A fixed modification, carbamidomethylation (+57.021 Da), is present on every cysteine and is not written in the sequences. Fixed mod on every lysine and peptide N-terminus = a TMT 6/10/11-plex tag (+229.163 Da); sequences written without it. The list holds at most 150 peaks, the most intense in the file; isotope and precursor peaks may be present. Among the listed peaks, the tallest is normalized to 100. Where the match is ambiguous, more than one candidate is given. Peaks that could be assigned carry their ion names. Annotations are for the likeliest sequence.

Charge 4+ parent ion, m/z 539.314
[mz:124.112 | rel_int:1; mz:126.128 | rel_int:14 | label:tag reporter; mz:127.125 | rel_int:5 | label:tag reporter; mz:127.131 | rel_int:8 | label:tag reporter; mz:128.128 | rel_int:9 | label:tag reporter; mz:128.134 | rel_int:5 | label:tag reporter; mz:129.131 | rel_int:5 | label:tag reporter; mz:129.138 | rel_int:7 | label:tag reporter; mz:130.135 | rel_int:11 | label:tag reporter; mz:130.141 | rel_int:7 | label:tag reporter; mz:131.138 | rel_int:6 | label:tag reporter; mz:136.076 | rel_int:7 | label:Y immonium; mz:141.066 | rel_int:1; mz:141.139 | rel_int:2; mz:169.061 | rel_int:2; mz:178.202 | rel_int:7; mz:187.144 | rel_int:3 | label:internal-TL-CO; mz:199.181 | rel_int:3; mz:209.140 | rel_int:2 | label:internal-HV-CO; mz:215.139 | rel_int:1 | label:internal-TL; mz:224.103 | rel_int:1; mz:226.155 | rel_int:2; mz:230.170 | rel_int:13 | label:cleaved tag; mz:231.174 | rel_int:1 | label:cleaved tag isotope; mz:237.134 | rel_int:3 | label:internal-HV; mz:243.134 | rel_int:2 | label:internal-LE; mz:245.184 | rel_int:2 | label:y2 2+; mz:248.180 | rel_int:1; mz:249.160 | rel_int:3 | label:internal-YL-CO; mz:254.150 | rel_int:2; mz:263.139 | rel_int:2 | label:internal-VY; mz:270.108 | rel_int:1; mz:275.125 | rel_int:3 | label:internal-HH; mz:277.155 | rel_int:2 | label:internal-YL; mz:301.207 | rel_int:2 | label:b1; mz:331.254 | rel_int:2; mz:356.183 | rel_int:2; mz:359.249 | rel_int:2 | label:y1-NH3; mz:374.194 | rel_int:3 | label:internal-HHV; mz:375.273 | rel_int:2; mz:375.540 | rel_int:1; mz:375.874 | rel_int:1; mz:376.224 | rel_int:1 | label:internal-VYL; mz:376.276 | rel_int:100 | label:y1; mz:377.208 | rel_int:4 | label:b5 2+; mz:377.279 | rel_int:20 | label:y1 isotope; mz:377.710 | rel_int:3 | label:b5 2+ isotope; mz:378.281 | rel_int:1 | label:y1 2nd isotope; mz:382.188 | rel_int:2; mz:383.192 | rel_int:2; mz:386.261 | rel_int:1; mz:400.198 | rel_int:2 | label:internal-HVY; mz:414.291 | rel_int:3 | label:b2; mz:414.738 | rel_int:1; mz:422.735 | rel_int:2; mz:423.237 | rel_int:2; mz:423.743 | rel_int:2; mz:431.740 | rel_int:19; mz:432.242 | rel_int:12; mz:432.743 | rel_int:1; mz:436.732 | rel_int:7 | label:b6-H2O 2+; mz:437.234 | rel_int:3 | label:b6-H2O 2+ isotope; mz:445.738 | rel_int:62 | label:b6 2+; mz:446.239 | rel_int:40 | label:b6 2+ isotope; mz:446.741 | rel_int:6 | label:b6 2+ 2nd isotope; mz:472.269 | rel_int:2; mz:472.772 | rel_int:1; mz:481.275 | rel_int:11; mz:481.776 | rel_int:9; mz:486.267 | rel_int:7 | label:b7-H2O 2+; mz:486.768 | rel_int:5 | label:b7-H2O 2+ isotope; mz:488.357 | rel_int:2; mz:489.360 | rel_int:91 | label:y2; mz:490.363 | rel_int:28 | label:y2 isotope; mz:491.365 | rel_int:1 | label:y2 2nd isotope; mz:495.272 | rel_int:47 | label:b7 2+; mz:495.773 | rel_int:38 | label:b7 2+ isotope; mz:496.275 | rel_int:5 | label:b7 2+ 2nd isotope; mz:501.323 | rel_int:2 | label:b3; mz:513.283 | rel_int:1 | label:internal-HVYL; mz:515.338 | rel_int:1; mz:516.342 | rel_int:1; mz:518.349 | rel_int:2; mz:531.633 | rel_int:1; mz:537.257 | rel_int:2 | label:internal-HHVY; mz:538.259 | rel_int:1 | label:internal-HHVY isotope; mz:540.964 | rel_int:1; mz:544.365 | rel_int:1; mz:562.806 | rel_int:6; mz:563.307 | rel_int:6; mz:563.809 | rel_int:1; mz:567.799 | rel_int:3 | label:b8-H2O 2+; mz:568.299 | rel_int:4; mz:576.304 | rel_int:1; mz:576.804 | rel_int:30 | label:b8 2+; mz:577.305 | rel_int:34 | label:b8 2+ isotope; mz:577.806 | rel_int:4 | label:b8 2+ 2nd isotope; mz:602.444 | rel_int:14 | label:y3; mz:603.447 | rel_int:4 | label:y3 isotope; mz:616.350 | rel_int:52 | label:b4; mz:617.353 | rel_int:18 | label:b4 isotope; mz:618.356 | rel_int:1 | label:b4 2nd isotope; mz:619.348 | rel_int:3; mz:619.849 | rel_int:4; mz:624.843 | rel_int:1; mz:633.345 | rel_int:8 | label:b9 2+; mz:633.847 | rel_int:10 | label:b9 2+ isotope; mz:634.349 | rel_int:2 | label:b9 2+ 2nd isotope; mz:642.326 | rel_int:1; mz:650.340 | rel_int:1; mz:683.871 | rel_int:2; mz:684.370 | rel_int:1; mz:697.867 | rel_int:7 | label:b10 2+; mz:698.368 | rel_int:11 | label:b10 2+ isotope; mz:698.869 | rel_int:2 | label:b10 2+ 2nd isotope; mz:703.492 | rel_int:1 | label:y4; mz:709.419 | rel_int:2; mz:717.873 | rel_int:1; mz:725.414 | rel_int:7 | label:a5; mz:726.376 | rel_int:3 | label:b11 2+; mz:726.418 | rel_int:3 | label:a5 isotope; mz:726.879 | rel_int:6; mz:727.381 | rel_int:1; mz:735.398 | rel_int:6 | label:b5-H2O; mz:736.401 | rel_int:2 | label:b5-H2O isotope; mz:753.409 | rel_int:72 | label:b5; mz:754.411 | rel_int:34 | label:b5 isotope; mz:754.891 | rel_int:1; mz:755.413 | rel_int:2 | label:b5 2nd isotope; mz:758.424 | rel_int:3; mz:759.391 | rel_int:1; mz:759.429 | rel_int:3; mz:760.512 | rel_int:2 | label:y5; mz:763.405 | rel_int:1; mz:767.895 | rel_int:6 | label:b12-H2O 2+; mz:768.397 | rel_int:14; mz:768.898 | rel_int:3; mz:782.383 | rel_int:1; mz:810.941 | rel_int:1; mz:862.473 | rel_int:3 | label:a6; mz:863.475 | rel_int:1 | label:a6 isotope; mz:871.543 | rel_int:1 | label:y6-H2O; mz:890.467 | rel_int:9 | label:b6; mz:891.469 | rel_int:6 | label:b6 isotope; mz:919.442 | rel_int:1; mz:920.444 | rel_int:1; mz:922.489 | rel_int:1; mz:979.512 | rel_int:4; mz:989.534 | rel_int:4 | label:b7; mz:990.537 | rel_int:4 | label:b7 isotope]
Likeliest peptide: ALSDHHVYLEGTLLK [near certain]
Formula: C93[13C]8H162N22[15N]2O27
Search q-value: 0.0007
Precursor neutral mass: 2153.227 Da

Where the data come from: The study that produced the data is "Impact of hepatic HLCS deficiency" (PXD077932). Sample: Mus musculus. Experimental condition: run type: fraction series; material: liver; genotype: Hlcs floxed; time: 24 h fasted; tmt mix: eGFP-injected control and iCre-injected Hlcs liver knockout; fraction: 7. Protease for the digest: trypsin. Recorded with HCD fragmentation (instrument: Orbitrap Fusion Lumos).